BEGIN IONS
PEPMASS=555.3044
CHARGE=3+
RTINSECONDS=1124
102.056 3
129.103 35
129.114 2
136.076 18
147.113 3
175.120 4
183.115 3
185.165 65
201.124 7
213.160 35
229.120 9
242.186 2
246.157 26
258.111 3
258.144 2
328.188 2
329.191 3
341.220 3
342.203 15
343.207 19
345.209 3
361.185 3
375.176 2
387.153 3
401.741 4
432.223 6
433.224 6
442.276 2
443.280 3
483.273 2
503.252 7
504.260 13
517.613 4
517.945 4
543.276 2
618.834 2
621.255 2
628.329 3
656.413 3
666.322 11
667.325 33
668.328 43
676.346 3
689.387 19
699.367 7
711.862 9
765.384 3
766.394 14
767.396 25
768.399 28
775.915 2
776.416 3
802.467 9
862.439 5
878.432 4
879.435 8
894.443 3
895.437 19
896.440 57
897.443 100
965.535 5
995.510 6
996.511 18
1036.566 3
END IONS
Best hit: LKADAEAYLGEKVEK, probability 99%
PTMs: none
Molecular formula: C74H122N18O25
Calculated mass: 1662.8829 Da
Cleavages seen: 9 of 14
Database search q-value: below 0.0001
Measured neutral mass: 1662.891 Da
Peak labels: 102.056 = E immonium, 129.103 = y1-H2O, 136.076 = Y immonium, 147.113 = y1, 242.186 = b2, 258.111 = ADA internal, 258.144 = y2-H2O, 387.153 = ADAE internal, 401.741 = y7 2+, 483.273 = y8 2+, 517.613 = y14 3+, 517.945 = y14 3+ M+1, 618.834 = y11 2+, 628.329 = b6, 667.325 = y12-H2O 2+, 676.346 = y12 2+, 689.387 = y6, 699.367 = b7, 711.862 = y13 2+, 767.396 = y14-NH3 2+, 775.915 = y14 2+, 776.416 = y14 2+ M+1, 802.467 = y7, 862.439 = b8, 965.535 = y8, 1036.566 = y9

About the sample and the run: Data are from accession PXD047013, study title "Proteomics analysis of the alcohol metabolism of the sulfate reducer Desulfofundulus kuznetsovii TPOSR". The sample was obtained from Desulfofundulus sp. TPOSR. Sample details: strain: TPOSR (DSM 110707); genome: GCF_011393055.1; material: cells; treatment: lactate (20 mM) as electron donor; time: mid-exponential phase. Digestion protease: trypsin. Peptides were fragmented with HCD and the spectra were recorded on Orbitrap Exploris 480.